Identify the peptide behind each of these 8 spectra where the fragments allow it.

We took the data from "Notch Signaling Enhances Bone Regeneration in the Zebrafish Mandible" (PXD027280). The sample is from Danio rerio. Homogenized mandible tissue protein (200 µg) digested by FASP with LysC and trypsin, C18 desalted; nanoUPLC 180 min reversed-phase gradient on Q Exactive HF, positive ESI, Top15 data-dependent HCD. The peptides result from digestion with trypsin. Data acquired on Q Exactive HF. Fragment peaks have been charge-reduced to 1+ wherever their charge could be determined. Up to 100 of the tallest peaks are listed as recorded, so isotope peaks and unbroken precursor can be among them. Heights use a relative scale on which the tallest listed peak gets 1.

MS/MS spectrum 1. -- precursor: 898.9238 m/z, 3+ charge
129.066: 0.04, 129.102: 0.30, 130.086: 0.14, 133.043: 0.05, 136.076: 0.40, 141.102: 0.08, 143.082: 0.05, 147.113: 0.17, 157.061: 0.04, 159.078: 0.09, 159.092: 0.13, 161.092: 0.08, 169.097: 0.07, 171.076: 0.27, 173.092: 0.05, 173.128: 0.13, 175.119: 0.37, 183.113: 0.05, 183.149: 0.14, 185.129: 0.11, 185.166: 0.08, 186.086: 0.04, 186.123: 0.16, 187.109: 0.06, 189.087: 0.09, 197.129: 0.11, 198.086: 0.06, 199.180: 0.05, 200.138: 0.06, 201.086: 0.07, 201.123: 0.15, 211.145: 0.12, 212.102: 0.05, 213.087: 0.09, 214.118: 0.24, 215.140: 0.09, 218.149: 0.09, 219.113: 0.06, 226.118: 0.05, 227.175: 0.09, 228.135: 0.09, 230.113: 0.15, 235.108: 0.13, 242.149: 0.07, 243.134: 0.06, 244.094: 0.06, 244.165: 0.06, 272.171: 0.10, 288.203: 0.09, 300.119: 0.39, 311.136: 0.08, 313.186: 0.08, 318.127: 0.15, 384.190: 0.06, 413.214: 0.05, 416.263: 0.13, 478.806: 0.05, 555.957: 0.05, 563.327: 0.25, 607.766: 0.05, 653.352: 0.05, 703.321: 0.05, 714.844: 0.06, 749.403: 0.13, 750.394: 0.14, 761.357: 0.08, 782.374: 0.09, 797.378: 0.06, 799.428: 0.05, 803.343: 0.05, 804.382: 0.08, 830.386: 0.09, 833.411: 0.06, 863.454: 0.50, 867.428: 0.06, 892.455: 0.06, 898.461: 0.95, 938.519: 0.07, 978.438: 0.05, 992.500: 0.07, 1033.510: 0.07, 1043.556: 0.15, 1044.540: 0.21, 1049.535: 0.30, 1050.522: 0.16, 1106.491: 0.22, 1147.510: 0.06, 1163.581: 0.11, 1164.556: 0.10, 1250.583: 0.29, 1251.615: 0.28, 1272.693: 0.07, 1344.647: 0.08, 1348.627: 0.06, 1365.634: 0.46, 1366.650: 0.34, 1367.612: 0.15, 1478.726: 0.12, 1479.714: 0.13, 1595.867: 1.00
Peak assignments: -
Plausible peptides: no confident match
Measured neutral mass: 2693.750 Da

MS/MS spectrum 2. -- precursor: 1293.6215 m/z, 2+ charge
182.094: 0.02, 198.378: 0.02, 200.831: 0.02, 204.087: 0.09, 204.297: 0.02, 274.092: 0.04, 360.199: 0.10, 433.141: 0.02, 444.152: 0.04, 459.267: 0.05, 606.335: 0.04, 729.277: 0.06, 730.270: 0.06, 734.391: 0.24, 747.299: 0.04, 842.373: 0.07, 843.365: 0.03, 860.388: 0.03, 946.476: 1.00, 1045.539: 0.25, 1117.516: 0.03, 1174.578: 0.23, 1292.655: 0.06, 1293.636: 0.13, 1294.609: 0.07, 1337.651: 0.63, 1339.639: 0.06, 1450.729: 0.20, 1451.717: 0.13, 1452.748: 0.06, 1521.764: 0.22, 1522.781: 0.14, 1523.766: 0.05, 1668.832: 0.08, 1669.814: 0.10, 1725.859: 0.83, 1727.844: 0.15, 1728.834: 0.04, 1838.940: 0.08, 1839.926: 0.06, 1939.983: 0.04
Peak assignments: {"360.20": "y3 +GQR", "459.27": "y4 +V", "606.34": "y5 +F", "734.39": "y6 +Q", "946.48": "y8 +PD", "1045.54": "y9 +V", "1174.58": "y10 +E", "1337.65": "y11 +Y", "1450.73": "y12 +I", "1521.76": "y13 +A", "1668.83": "y14 +F", "1725.86": "y15 +G", "1838.94": "y16 +I", "1939.98": "y17 +T", "747.30": "b7", "860.39": "b8 +I", "729.28": "b7-H2O", "730.27": "b7-NH3", "842.37": "b8-H2O", "843.37": "b8-NH3", "433.14": "internal-GEDM"}
Plausible peptides:
* VGEDMNTIGFAIYEVPDQFVGQR as its M+1 isotope - fairly high
PTMs: none | Measured neutral mass: 2585.228 Da (M+1 peak) | Residues whose order the peaks leave open: V1-N6, P16-D17, G21-R23

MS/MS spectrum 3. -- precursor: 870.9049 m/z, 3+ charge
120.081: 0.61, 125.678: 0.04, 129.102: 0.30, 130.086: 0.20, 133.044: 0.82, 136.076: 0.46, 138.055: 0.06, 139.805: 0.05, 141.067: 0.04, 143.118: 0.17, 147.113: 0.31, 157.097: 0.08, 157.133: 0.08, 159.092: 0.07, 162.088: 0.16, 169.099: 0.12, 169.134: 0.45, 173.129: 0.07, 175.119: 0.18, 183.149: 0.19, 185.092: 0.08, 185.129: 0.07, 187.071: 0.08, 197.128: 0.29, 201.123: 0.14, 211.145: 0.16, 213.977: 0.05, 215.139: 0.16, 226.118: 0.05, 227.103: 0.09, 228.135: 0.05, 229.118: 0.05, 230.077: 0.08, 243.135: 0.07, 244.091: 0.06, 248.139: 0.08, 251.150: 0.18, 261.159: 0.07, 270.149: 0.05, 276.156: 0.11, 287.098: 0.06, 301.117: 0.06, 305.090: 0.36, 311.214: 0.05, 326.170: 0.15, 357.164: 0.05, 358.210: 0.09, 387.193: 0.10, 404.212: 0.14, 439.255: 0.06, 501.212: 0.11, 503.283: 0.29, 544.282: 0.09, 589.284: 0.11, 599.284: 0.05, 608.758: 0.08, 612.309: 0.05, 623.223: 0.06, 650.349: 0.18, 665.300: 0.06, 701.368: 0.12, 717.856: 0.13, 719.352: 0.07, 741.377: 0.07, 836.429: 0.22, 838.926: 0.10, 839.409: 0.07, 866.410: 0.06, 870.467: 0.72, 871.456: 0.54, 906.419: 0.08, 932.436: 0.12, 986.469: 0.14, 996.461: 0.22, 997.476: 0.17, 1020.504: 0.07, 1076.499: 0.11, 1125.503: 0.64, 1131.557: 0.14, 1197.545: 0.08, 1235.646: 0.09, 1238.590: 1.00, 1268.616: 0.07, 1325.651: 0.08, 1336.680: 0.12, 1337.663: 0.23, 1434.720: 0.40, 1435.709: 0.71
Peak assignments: -
Plausible peptides: unidentified
Measured neutral mass: 2609.693 Da

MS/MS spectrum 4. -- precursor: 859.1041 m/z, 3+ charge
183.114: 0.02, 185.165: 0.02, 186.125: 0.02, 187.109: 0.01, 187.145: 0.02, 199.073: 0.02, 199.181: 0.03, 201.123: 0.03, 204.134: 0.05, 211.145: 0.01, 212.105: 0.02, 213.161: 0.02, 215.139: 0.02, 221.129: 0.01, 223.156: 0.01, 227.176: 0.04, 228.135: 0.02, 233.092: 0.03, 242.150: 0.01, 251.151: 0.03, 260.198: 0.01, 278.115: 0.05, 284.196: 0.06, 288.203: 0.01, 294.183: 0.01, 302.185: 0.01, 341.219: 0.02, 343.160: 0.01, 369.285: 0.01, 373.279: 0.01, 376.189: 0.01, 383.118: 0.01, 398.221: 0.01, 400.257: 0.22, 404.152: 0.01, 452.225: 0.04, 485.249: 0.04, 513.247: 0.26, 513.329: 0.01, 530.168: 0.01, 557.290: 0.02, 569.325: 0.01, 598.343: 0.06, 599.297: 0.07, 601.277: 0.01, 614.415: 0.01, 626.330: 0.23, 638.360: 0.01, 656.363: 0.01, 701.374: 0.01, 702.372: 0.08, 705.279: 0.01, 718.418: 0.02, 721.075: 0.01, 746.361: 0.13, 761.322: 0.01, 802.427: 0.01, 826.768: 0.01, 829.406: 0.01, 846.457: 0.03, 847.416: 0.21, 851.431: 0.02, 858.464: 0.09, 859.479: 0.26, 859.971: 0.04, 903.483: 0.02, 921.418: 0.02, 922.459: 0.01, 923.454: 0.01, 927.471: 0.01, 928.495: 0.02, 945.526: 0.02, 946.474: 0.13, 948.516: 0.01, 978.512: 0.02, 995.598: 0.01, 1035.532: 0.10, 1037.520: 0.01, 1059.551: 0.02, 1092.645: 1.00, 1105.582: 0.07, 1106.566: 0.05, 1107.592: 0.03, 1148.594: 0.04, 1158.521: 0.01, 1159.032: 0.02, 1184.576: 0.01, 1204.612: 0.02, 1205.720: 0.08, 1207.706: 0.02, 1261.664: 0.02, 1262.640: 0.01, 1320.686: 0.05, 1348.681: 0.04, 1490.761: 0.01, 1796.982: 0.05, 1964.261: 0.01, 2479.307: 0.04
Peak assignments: {"260.20": "y2 +LK", "373.28": "y3 +I", "187.15": "y3++", "614.42": "y6 +AAV", "1207.71": "y11", "1796.98": "y16", "278.12": "b2 +YN", "404.15": "b4-H2O", "761.32": "b7-H2O"}
Plausible peptides:
* YNSGEEVNFSQLEDVHLAAVILK - medium
Measured neutral mass: 2574.290 Da

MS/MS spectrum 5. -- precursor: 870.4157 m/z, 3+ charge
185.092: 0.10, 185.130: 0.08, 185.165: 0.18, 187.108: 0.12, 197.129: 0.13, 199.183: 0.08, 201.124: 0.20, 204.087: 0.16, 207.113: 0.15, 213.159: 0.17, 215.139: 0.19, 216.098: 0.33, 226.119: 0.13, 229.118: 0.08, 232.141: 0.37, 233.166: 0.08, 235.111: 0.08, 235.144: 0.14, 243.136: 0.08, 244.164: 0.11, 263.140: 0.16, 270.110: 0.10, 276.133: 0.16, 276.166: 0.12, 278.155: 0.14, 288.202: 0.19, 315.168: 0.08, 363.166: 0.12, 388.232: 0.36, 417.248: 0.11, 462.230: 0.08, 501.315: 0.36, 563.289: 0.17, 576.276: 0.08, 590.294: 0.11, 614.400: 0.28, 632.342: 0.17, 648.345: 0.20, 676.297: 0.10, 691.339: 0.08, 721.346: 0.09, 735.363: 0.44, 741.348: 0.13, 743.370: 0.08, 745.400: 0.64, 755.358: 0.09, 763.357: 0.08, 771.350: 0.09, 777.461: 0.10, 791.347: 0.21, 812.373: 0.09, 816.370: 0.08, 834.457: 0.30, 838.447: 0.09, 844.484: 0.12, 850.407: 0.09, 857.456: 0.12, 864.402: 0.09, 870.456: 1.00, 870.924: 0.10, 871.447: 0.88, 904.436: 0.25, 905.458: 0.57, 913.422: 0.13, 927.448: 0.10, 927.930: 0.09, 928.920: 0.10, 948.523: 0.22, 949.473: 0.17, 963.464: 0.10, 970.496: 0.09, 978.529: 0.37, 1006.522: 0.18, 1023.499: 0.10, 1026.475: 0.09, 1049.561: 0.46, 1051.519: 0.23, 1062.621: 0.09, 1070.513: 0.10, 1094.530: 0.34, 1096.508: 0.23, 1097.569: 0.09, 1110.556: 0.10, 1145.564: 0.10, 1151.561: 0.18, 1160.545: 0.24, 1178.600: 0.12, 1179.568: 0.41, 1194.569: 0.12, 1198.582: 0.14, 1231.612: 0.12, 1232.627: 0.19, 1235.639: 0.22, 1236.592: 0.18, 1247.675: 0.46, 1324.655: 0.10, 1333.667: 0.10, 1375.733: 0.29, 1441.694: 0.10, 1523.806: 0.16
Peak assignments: {"244.16": "y2 +PK", "187.11": "y3++ +E", "721.35": "y6 +GYQ", "850.41": "y7 +E", "963.46": "y8 +I", "1110.56": "y9 +F", "201.12": "b2 +VT", "1179.57": "y10-H2O", "590.29": "y10-H2O++", "1096.51": "b11-H2O", "864.40": "precursor-H2O+++"}
Plausible peptides:
* VTLSSGAYGDYINASFIEGYQEPK - low
Measured neutral mass: 2608.225 Da

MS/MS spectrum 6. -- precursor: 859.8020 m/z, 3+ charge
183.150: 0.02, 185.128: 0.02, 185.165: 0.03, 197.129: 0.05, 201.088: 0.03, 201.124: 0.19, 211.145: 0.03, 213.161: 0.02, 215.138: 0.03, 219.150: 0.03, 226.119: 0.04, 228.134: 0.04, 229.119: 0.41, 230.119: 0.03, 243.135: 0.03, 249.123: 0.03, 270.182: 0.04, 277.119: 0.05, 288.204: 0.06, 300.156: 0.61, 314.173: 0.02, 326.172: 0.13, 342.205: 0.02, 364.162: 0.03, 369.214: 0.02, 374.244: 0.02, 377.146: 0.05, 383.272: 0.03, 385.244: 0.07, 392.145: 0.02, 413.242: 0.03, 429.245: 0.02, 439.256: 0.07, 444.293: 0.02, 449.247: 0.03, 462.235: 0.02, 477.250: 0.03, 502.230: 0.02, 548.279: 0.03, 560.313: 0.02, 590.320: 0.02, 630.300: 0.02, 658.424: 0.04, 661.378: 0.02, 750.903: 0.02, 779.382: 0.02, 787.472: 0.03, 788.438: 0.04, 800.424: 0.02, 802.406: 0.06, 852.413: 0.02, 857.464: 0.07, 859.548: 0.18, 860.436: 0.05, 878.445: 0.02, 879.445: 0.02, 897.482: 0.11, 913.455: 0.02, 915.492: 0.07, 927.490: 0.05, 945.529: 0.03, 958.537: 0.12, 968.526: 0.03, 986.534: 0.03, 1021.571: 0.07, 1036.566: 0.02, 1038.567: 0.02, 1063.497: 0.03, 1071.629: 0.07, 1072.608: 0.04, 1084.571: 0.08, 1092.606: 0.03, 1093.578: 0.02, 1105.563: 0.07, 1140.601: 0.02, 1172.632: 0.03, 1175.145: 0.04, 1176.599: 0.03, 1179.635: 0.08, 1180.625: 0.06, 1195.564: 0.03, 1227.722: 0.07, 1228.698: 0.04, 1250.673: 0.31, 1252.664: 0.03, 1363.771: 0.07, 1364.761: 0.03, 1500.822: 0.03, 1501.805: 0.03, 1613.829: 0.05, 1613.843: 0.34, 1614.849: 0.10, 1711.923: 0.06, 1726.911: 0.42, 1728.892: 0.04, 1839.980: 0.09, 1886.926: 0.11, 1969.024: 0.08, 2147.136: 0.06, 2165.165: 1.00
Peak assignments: {"444.29": "y4", "658.42": "y6 +TL", "787.47": "y7 +E", "1021.57": "y9 +SF", "1092.61": "y10 +A", "1179.64": "y11 +S", "590.32": "y11++", "1250.67": "y12 +A", "1363.77": "y13 +I", "1500.82": "y14 +H", "750.90": "y14++", "1726.91": "y16 +PE", "1839.98": "y17 +L", "1969.02": "y18 +E", "2165.17": "y20 +PV", "1175.15": "y22++ +AL", "229.12": "b2 +VE", "300.16": "b3 +A", "413.24": "b4 +L", "2147.14": "y20-H2O", "201.12": "a2", "385.24": "a4", "183.15": "internal-LP-CO", "185.13": "internal-AL", "197.13": "internal-PV", "201.09": "internal-EA", "211.15": "internal-LP", "215.14": "internal-TL", "243.14": "internal-EL", "249.12": "internal-FE-CO", "270.18": "internal-AVV", "277.12": "internal-FE", "314.17": "internal-EAL", "326.17": "internal-PVE", "342.21": "internal-VEL", "364.16": "internal-PEH", "439.26": "internal-LPVE", "548.28": "internal-PEHIA"}
Plausible peptides:
* VEALPVELPEHIASASFETLAVVR - high
PTMs: none | Error: -0.3 ppm | Organism: Danio rerio | Measured neutral mass: 2576.384 Da | Residues whose order the peaks leave open: V1-E2, P5-V6, P9-E10, S16-F17, T19-L20, A21-R24

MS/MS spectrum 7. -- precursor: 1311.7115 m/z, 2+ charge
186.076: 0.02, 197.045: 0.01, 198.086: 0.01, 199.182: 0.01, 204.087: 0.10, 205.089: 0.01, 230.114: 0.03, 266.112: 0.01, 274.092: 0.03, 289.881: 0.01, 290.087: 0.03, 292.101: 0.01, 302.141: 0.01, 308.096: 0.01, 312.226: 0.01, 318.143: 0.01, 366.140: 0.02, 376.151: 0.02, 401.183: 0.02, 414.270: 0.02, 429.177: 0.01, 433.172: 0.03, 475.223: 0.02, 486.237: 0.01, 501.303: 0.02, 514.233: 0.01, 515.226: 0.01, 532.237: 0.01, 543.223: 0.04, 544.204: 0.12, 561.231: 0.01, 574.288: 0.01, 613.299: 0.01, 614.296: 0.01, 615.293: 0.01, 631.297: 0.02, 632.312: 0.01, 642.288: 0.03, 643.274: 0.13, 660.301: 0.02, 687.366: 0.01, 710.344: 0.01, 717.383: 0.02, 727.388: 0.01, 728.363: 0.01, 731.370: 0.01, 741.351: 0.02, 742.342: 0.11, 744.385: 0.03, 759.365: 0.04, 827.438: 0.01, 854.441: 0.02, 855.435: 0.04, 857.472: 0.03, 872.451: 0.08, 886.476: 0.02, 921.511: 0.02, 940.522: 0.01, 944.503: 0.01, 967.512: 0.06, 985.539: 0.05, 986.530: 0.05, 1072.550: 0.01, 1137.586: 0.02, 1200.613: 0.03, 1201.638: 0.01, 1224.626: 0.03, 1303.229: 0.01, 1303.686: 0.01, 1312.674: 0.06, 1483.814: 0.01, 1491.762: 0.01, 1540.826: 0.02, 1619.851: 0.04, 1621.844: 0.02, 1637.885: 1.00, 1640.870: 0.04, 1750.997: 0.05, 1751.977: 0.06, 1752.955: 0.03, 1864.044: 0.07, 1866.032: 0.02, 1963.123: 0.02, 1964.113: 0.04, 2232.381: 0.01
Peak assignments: {"414.27": "y4", "501.30": "y5 +S", "717.38": "y7 +SE", "944.50": "y9 +NL", "1072.55": "y10 +Q", "1200.61": "y12 +GA", "1483.81": "y15 +GLL", "1540.83": "y16 +G", "1637.89": "y17 +P", "1751.00": "y18 +L", "1864.04": "y19 +L", "1963.12": "y20 +V", "561.23": "b5", "660.30": "b6 +V", "759.37": "b7 +V", "872.45": "b8 +L", "985.54": "b9 +L", "1619.85": "y17-H2O", "266.11": "b3-NH3", "429.18": "b4-NH3", "543.22": "b5-H2O", "544.20": "b5-NH3", "642.29": "b6-H2O", "643.27": "b6-NH3", "741.35": "b7-H2O", "742.34": "b7-NH3", "854.44": "b8-H2O", "855.44": "b8-NH3", "967.51": "b9-H2O", "731.37": "a7", "312.23": "internal-VVL", "318.14": "internal-GPY", "376.15": "internal-PYD", "433.17": "internal-GPYD", "475.22": "internal-PYDV", "574.29": "internal-PYDVV", "1964.11": "y20 isotope"}
Plausible peptides:
* QGPYDVVLLPGGLLGAQNLSESPAVK - fairly high
PTMs: none | Error: +0.8 ppm | Organism: Danio rerio | Measured neutral mass: 2621.408 Da | Residues whose order the peaks leave open: Q1-D5, G12-L14, G15-A16, N18-L19, S20-E21, P23-K26

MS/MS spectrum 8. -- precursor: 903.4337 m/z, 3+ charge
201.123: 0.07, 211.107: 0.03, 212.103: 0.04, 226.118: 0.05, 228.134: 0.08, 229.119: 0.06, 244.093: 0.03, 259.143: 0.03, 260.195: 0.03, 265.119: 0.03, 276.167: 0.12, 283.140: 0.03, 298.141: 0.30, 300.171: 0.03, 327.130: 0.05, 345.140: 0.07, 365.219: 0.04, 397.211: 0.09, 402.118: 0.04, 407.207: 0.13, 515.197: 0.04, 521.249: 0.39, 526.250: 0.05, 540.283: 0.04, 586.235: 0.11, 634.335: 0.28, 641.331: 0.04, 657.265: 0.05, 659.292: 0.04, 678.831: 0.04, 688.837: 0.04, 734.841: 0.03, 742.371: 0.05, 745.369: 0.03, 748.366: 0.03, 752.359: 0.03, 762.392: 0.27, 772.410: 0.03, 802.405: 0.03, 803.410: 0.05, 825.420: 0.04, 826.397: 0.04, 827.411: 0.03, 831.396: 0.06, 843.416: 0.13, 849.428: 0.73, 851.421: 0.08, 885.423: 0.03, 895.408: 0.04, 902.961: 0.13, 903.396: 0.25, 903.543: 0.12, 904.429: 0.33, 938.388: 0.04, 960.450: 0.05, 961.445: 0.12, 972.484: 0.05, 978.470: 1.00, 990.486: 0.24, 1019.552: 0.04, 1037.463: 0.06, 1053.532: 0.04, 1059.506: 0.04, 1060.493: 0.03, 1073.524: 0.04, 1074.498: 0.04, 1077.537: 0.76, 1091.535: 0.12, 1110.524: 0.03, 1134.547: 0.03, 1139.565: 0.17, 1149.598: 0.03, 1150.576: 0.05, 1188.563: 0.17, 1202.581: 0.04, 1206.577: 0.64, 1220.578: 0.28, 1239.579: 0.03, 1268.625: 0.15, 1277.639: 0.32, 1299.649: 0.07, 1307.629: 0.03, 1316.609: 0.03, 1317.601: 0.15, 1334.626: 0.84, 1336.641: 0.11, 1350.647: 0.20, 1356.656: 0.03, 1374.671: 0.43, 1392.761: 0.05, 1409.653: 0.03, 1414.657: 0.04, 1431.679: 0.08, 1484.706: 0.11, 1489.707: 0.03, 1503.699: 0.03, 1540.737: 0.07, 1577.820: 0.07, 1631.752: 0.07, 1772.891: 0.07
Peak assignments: {"407.21": "y3 +MTR", "521.25": "y4 +N", "634.34": "y5 +L", "762.39": "y6 +Q", "849.43": "y7 +S", "978.47": "y8 +E", "1077.54": "y9 +V", "1206.58": "y10 +E", "1277.64": "y11 +A", "1374.67": "y12 +P", "276.17": "b2 +KF", "540.28": "b4 +TY", "641.33": "b5 +T", "742.37": "b6 +T", "843.42": "b7 +T", "990.49": "b8 +F", "1091.54": "b9 +T", "1220.58": "b10 +E", "1334.63": "b11 +N", "1431.68": "b12 +P", "1631.75": "b14 +AE", "745.37": "y6-NH3", "960.45": "y8-H2O", "961.45": "y8-NH3", "1059.51": "y9-H2O", "1060.49": "y9-NH3", "1188.56": "y10-H2O", "1356.66": "y12-H2O", "678.83": "y12-H2O++", "259.14": "b2-NH3", "825.42": "b7-H2O", "826.40": "b7-NH3", "972.48": "b8-H2O", "1073.52": "b9-H2O", "1074.50": "b9-NH3", "1202.58": "b10-H2O", "1316.61": "b11-H2O", "1317.60": "b11-NH3", "659.29": "b11-NH3++", "1414.66": "b12-NH3", "1484.71": "b13-H2O", "201.12": "internal-EV-CO", "211.11": "internal-EV-H2O", "212.10": "internal-NP", "228.13": "internal-LN", "229.12": "internal-EV", "244.09": "internal-EN", "265.12": "internal-TY", "283.14": "internal-NPA", "298.14": "internal-PAE", "327.13": "internal-TEN-H2O", "345.14": "internal-TEN", "397.21": "internal-PAEV", "526.25": "internal-PAEVE"}
Plausible peptides:
* KFTYTTTFTENPAEVESQLNMTR - high
PTMs: none | Error: -0.2 ppm | Organism: Danio rerio | Measured neutral mass: 2707.279 Da | Residues whose order the peaks leave open: K1-F2, T3-Y4, M21-R23